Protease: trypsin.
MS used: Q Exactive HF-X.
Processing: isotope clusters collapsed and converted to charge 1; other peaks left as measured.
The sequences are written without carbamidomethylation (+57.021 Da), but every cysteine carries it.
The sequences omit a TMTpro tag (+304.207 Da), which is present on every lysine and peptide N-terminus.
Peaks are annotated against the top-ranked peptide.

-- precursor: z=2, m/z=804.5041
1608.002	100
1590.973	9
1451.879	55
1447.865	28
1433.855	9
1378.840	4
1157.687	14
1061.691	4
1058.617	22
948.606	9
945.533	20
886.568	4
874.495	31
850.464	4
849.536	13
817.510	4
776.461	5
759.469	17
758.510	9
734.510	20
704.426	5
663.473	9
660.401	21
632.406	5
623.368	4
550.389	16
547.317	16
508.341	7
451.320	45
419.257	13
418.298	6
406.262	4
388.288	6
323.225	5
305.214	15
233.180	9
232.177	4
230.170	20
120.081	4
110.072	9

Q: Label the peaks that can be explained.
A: 451.320 is y1 | 550.389 is y2 | 663.473 is y3 | 734.510 is y4 | 849.536 is y5 | 948.606 is y6 | 1061.691 is y7 | 419.257 is b1 | 547.317 is b2 | 660.401 is b3 | 759.469 is b4 | 874.495 is b5 | 945.533 is b6 | 1058.617 is b7 | 1157.687 is b8 | 632.406 is a3 | 1608.002 is precursor | 305.214 is tag ion

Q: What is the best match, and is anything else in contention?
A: NQLVDALVK
ID confidence: almost certain, 99%